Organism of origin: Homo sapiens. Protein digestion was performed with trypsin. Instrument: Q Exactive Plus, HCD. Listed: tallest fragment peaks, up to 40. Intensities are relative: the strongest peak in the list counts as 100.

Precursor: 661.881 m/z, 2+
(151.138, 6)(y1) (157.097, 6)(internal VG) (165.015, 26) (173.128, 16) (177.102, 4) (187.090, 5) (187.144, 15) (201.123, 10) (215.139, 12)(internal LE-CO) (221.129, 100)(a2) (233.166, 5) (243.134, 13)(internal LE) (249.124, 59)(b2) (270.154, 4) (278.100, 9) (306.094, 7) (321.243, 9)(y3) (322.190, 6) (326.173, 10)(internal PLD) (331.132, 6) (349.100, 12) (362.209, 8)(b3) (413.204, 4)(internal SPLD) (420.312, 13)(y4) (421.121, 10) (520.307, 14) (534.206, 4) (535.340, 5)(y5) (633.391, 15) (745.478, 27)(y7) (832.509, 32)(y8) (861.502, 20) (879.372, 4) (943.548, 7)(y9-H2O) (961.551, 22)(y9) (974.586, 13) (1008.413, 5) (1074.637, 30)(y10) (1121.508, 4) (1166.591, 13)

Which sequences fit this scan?
TFLESPLDVGIK(+4)
Est. probability: 99%

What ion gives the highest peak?
m/z 221.129: a2, the first 2 residues (TF), charge 1+, minus CO.